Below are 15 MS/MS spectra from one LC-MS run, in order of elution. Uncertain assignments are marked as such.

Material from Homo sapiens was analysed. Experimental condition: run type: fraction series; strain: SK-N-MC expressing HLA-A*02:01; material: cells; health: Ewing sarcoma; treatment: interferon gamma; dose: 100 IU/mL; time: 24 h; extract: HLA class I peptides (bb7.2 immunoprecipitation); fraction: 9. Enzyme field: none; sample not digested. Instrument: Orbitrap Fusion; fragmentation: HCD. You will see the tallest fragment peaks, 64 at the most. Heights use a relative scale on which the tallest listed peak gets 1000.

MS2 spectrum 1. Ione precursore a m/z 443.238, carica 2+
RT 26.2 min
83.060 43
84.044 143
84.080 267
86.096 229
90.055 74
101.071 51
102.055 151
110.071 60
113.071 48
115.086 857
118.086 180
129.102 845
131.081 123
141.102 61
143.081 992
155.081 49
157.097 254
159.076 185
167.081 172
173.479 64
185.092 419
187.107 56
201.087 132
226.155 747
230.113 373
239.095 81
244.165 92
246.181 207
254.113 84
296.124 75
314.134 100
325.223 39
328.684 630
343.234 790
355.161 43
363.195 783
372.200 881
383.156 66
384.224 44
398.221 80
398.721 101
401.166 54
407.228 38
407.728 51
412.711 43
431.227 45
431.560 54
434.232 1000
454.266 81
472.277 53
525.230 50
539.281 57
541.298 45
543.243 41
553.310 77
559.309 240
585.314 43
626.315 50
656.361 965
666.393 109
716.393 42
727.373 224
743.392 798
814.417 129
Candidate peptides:
  AASPSEPKV (prob. 99%)
Ions assigned:
y1 118.086
y2 246.181
y3 343.234
y4 472.277
y5 559.309
y6 656.361
y6^2 328.684
y7 743.392
y7^2 372.200
b2 143.081
b3 230.113
b6 543.243
y3-H2O 325.223
y4-H2O 454.266
y5-H2O 541.298
y7-H2O^2 363.195
b6-H2O 525.230
a2 115.086
precursor-H2O^2 434.232
internal-AS-CO 131.081
internal-SP-CO 157.097
internal-AS 159.076
internal-SP-H2O 167.081
internal-SP 185.092
internal-PK 226.155
internal-PSE-H2O 296.124
internal-PSE 314.134
internal-SPSE 401.166
internal-PSEPK 539.281
Imm-E-H2O 84.044
Imm-K-NH3 84.080
Imm-E 102.055

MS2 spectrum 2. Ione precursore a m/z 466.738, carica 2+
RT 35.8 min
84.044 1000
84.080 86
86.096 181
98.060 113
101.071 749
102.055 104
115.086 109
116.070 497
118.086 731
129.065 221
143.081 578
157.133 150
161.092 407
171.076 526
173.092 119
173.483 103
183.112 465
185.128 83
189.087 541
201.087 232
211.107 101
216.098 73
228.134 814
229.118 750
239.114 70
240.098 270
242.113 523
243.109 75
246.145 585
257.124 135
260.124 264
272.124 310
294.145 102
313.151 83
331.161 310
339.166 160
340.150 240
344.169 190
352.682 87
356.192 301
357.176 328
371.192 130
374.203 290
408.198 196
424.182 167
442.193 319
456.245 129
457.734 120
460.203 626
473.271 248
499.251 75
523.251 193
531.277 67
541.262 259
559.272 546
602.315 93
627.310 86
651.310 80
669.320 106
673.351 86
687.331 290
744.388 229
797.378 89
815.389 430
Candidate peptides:
  STAAEVQQV (prob. 99%)
Ions assigned:
y1 118.086
y2 246.145
y3 374.203
y4 473.271
y5 602.315
y6 673.351
y7 744.388
b2 189.087
b3 260.124
b4 331.161
b5 460.203
b6 559.272
b7 687.331
b8 815.389
y2-H2O 228.134
y2-NH3 229.118
y3-H2O 356.192
y3-NH3 357.176
y4-NH3 456.245
b2-H2O 171.076
b3-H2O 242.113
b4-H2O 313.151
b5-H2O 442.193
b6-H2O 541.262
b7-H2O 669.320
b8-H2O 797.378
a2 161.092
a6 531.277
precursor-H2O^2 457.734
internal-AA-CO 115.086
internal-AA 143.081
internal-TA 173.092
internal-AE 201.087
internal-QQ 257.124
internal-AAE 272.124
internal-AAEV 371.192
Imm-E-H2O 84.044
Imm-Q 101.071
Imm-E 102.055

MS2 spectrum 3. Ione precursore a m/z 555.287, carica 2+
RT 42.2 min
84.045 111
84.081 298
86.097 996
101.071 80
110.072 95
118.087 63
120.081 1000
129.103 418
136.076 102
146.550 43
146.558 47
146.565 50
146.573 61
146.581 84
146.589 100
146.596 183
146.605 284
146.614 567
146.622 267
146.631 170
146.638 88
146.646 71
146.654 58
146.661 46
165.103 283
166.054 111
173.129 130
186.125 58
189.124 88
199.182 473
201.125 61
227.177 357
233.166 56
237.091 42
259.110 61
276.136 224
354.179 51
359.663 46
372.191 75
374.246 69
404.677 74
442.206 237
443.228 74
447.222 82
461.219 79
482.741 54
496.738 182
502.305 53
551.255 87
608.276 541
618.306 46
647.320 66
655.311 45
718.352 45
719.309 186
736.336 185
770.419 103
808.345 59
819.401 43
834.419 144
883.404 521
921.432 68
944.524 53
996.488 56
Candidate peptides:
  ILFQGGKEAM(+15.99) (prob. 99%)
Ions assigned:
y1 166.054
y2 237.091
y5 551.255
y6 608.276
y7 736.336
y8 883.404
y8^2 442.206
y9 996.488
b2 227.177
b3 374.246
b4 502.305
b9 944.524
y7-NH3 719.309
y7-H2O^2 359.663
y8-CH4SO 819.401
a2 199.182
internal-GK 186.125
internal-FQ 276.136
internal-GGKE 372.191
Imm-E-H2O 84.045
Imm-K-NH3 84.081
Imm-L/I 86.097
Imm-Q 101.071
Imm-F 120.081

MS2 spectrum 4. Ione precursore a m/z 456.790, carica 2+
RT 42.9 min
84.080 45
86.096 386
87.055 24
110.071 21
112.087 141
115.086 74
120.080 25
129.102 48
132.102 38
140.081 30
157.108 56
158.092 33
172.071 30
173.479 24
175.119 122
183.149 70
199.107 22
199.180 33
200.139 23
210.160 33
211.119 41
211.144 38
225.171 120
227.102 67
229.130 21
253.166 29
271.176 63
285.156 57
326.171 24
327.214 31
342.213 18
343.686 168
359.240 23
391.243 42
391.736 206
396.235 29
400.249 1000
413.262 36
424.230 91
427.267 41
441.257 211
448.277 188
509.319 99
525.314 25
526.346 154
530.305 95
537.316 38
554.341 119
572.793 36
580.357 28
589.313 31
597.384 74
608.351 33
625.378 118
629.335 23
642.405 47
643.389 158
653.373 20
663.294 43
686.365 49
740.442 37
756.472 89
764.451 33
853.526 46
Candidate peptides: not identified

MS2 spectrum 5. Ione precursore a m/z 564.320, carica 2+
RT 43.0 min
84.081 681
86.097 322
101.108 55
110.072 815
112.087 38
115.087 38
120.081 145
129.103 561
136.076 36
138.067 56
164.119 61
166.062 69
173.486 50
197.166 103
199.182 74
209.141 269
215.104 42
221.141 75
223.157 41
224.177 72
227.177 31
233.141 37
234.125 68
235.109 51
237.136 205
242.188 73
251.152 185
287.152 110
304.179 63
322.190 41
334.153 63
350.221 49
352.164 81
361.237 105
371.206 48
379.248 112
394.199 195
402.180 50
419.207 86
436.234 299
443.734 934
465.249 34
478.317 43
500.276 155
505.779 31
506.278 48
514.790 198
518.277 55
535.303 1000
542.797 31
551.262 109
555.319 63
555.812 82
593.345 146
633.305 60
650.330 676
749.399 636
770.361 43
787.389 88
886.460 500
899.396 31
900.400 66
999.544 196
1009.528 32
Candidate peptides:
  KLHVDFRNV (prob. 99%)
Ions assigned:
y4 535.303
y5 650.330
y6 749.399
y7 886.460
y7^2 443.734
y8 999.544
y8^2 500.276
b2 242.188
b3 379.248
b4 478.317
b5 593.345
b8^2 505.779
y2-NH3 215.104
y3-NH3 371.206
y4-NH3 518.277
y5-NH3 633.305
b2-H2O 224.177
b3-H2O 361.237
a1 101.108
precursor-H2O^2 555.319
precursor-NH3^2 555.812
internal-HV-CO 209.141
internal-LH-CO 223.157
internal-HV 237.136
internal-LH 251.152
internal-FR 304.179
internal-LHV 350.221
internal-HVD 352.164
internal-DFR 419.207
internal-LHVD 465.249
Imm-K-NH3 84.081
Imm-L/I 86.097
Imm-H 110.072
Imm-R-NH3 112.087
Imm-F 120.081

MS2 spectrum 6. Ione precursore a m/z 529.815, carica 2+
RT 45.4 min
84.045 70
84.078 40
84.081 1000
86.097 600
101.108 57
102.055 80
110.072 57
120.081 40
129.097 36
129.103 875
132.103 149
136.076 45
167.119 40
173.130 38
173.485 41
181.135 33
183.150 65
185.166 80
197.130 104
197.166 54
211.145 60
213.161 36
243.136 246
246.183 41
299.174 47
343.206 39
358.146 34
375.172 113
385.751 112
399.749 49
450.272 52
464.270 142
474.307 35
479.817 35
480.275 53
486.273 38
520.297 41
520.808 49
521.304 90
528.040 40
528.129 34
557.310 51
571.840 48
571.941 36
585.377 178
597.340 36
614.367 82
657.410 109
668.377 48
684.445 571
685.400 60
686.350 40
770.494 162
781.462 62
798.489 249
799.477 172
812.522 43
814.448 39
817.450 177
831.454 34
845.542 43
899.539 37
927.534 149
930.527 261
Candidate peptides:
  KLTRDAIEL (prob. 99%)
Ions assigned:
y1 132.103
y7 817.450
y8 930.527
b5 614.367
b6 685.400
b6^2 343.206
b7 798.489
b7^2 399.749
b8 927.534
b8^2 464.270
y2-H2O 243.136
b5-NH3 597.340
b5-NH3^2 299.174
b6-NH3 668.377
b7-NH3 781.462
a1 101.108
a6 657.410
a7 770.494
a8 899.539
precursor-H2O^2 520.808
precursor-NH3^2 521.304
internal-LTRD 486.273
Imm-E-H2O 84.045
Imm-K-NH3 84.081
Imm-L/I 86.097
Imm-E 102.055
Likely also present: KMDPIISRV, charge 2, m/z 529.81; its peaks: b3 375.172, y4 474.307, y6 684.445, y7 799.477

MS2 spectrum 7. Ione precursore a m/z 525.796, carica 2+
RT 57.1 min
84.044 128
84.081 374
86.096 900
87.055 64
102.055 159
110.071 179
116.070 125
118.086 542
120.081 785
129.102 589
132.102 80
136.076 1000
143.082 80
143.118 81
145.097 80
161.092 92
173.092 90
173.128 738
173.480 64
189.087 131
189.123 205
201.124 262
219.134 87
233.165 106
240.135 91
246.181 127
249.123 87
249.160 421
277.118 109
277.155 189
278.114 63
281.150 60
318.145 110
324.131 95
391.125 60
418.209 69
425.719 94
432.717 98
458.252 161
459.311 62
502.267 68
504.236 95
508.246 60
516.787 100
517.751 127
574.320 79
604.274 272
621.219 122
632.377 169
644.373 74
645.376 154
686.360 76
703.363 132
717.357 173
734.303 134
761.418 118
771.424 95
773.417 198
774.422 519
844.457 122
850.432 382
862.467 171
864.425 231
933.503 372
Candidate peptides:
  KLYNIETAV (prob. 99%)
Ions assigned:
y1 118.086
y2 189.123
b5 632.377
b6 761.418
b7 862.467
b8 933.503
b4-NH3 502.267
b7-H2O 844.457
b8-H2O^2 458.252
precursor-H2O^2 516.787
Imm-E-H2O 84.044
Imm-K-NH3 84.081
Imm-L/I 86.096
Imm-N 87.055
Imm-E 102.055
Imm-Y 136.076

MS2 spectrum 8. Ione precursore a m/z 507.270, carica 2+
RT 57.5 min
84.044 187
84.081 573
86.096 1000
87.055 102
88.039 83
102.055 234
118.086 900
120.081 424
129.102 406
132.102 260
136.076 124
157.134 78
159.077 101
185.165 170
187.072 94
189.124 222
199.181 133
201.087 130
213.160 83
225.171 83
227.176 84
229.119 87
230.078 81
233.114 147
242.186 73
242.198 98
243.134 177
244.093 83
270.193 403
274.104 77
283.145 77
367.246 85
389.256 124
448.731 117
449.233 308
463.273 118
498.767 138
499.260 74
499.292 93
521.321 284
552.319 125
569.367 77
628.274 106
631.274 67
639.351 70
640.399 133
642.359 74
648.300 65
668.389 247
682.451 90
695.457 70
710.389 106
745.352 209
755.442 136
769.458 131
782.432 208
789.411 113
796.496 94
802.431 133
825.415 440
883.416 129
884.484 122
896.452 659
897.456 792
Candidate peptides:
  KLFYSADAV (prob. 99%)
Ions assigned:
y1 118.086
y2 189.124
b2 242.186
b3 389.256
b4 552.319
b5 639.351
b6 710.389
b7 825.415
b8 896.452
b8^2 448.731
internal-SAD 274.104
Imm-K-NH3 84.081
Imm-L/I 86.096
Imm-D 88.039
Imm-F 120.081
Imm-Y 136.076
Likely also present: RLPPGFNDV, charge 2, m/z 507.77; its peaks: y2 233.114, b2 270.193, b3 367.246, b5 521.321, y6 648.300, b6 668.389, y7 745.352, b7 782.432, b8 897.456

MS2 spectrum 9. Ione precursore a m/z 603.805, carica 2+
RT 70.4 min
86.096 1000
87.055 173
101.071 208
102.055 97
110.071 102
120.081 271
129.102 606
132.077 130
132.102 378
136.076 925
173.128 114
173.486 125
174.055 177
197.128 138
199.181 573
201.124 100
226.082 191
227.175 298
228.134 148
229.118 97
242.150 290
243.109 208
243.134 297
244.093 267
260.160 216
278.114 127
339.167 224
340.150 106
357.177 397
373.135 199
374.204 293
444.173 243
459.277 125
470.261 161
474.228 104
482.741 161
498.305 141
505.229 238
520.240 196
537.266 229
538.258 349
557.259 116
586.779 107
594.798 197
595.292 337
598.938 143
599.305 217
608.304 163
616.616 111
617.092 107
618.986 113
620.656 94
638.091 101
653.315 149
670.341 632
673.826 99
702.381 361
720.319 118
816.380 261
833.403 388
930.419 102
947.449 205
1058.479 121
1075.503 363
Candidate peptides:
  LLNEEAYNQL (prob. 99%)
Ions assigned:
y1 132.102
y2 260.160
y3 374.204
y4 537.266
y5 608.304
b2 227.175
b4 470.261
b5 599.305
b6 670.341
b7 833.403
b8 947.449
b9 1075.503
y2-H2O 242.150
y2-NH3 243.134
y3-NH3 357.177
y4-NH3 520.240
y6-NH3 720.319
b6-NH3 653.315
b7-NH3 816.380
b8-NH3 930.419
b9-NH3 1058.479
a2 199.181
precursor-H2O^2 594.798
precursor-NH3^2 595.292
internal-NE-H2O 226.082
internal-LN 228.134
internal-NQ 243.109
internal-NE 244.093
internal-YN 278.114
internal-NEE 373.135
internal-NEEA 444.173
Imm-L/I 86.096
Imm-N 87.055
Imm-Q 101.071
Imm-E 102.055
Imm-Y 136.076

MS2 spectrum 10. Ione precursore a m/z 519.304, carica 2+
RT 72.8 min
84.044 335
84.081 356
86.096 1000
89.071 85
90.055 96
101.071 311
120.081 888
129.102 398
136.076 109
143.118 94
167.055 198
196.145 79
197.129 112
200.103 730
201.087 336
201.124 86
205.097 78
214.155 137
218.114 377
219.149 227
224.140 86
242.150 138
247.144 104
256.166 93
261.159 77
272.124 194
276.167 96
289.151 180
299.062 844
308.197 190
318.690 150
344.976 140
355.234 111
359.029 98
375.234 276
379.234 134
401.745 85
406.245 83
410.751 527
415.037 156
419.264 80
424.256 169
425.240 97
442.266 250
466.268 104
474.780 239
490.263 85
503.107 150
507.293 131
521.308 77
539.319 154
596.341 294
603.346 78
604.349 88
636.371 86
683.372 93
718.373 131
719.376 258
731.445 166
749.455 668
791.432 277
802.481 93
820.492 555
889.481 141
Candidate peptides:
  QLISPPLAQA (prob. 99%)
Ions assigned:
y1 90.055
y2 218.114
y3 289.151
y6 596.341
y7 683.372
b2 242.150
b3 355.234
b4 442.266
b5 539.319
b6 636.371
b7 749.455
b8 820.492
y2-H2O 200.103
y2-NH3 201.087
y3-NH3 272.124
b2-H2O 224.140
b4-H2O 424.256
b4-NH3 425.240
b5-H2O 521.308
b7-H2O 731.445
b8-H2O 802.481
a1 101.071
a2 214.155
internal-PPL 308.197
internal-PPLA 379.234
internal-PPLAQ 507.293
Imm-Q-NH3 84.044
Imm-L/I 86.096
Likely also present: FGIDLDTRV, charge 2, m/z 518.28; its peaks: b2 205.097, y3 375.234, y4 490.263, y5 603.346, y6 718.373

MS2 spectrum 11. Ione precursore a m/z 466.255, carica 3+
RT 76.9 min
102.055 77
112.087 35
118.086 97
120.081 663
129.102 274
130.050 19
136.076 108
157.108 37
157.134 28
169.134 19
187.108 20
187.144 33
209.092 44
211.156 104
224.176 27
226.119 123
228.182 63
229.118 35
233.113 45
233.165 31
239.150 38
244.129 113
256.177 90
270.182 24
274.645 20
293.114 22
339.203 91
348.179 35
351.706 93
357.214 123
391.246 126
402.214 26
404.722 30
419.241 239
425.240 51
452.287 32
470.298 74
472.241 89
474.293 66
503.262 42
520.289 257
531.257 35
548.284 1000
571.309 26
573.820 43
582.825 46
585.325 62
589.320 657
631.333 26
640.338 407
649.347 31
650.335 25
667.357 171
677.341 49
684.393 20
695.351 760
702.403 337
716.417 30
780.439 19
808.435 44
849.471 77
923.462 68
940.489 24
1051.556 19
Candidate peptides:
  RVYEFLDKLDV (prob. 99%)
Ions assigned:
y1 118.086
y2 233.113
y4 474.293
y5 589.320
y6 702.403
y6^2 351.706
y7 849.471
y7^2 425.240
b2 256.177
b3 419.241
b4 548.284
b4^2 274.645
b5 695.351
b5^2 348.179
b6 808.435
b6^2 404.722
b7 923.462
b8 1051.556
b9^2 582.825
b10^2 640.338
y5-H2O 571.309
y6-H2O 684.393
b2-NH3 239.150
b2-NH3^2 120.081
b3-NH3 402.214
b4-NH3 531.257
b5-H2O 677.341
b9-H2O^2 573.820
b10-H2O^2 631.333
a2 228.182
a3 391.246
a4 520.289
a5 667.357
a6 780.439
internal-LD 229.118
internal-DK 244.129
internal-YE 293.114
internal-LDK 357.214
internal-LDKL 470.298
internal-DKLD 472.241
Imm-E 102.055
Imm-R-NH3 112.087
Imm-Y 136.076

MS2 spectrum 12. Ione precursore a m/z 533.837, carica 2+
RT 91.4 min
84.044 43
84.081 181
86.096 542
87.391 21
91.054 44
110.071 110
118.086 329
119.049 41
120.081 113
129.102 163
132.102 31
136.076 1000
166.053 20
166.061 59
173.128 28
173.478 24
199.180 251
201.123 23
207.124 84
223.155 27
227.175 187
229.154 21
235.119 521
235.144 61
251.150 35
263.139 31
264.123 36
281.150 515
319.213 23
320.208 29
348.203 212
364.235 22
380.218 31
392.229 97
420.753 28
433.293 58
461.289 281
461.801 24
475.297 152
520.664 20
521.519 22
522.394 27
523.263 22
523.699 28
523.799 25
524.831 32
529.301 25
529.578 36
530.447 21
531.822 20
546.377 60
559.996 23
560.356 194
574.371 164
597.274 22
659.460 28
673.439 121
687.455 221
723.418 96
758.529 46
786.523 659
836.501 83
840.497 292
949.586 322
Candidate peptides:
  LLPHILVYV (prob. 99%)
Ions assigned:
y1 118.086
y2 281.150
y3 380.218
y7 840.497
y7^2 420.753
b2 227.175
b4 461.289
b5 574.371
b6 687.455
b7 786.523
b8 949.586
b8^2 475.297
y2-H2O 263.139
a2 199.180
a4 433.293
a5 546.377
a6 659.460
a7 758.529
precursor-H2O^2 524.831
internal-PH-CO 207.124
internal-HI-CO 223.155
internal-PH 235.119
internal-HI 251.150
internal-LPH 348.203
internal-HIL 364.235
internal-PHILV 560.356
internal-PHILVY 723.418
Imm-L/I 86.096
Imm-H 110.071
Imm-Y 136.076

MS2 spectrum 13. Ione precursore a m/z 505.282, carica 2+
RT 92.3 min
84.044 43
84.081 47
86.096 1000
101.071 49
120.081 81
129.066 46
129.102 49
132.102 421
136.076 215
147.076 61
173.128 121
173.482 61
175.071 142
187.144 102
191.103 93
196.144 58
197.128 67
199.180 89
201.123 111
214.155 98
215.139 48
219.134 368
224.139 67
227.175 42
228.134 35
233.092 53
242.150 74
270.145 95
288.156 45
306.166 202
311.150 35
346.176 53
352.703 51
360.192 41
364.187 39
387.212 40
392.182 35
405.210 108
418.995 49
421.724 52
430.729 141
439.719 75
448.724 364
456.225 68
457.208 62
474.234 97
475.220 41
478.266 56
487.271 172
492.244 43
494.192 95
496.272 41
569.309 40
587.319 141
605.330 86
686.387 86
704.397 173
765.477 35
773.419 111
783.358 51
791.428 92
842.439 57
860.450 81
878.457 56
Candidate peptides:
  QLYSIVSSL (prob. 99%)
Ions assigned:
y1 132.102
y2 219.134
y3 306.166
b2 242.150
b3 405.210
b4 492.244
b5 605.330
b6 704.397
b7 791.428
b8 878.457
y2-H2O 201.123
y3-H2O 288.156
b2-H2O 224.139
b4-H2O 474.234
b4-NH3 475.220
b5-H2O 587.319
b6-H2O 686.387
b7-H2O 773.419
b8-H2O 860.450
a1 101.071
a2 214.155
precursor-H2O^2 496.272
internal-SS-CO 147.076
internal-SS 175.071
internal-LYS-H2O 346.176
internal-LYS 364.187
Imm-Q-NH3 84.044
Imm-L/I 86.096
Imm-Y 136.076

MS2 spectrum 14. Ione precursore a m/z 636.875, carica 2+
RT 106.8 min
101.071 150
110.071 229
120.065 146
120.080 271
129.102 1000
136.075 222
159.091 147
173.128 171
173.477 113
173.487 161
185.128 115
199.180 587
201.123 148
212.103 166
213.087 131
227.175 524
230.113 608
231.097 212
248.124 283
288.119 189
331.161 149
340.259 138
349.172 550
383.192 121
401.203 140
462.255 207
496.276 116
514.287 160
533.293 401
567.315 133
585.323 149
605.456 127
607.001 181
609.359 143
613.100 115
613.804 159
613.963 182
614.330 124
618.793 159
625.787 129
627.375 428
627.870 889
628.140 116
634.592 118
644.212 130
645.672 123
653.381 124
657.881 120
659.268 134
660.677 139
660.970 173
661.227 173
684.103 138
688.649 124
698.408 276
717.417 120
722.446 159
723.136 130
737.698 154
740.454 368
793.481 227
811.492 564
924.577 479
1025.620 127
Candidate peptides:
  LLLSEALALTQT (prob. 99%)
Ions assigned:
y1 120.065
y2 248.124
y3 349.172
y4 462.255
y5 533.293
y7 717.417
b2 227.175
b3 340.259
b6 627.375
b7 740.454
b8 811.492
b9 924.577
b10 1025.620
y2-H2O 230.113
y2-NH3 231.097
y3-H2O 331.161
b6-H2O 609.359
b7-H2O 722.446
b8-H2O 793.481
a2 199.180
precursor-H2O^2 627.870
internal-LS-CO 173.128
internal-AL 185.128
internal-LS 201.123
internal-SEA 288.119
internal-LSEA 401.203
Imm-Q 101.071

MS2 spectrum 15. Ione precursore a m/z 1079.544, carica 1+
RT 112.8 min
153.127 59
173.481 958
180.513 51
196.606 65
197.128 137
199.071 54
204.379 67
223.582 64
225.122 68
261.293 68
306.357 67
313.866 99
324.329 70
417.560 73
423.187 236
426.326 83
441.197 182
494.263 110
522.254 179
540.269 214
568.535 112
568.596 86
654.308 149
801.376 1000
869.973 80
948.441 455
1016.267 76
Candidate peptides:
  (-17.03)-QLDTVNFFL (prob. 99%)
Ions assigned:
b2 225.122
b4 441.197
b5 540.269
b6 654.308
b7 801.376
b8 948.441
b4-H2O 423.187
b5-H2O 522.254
a2 197.128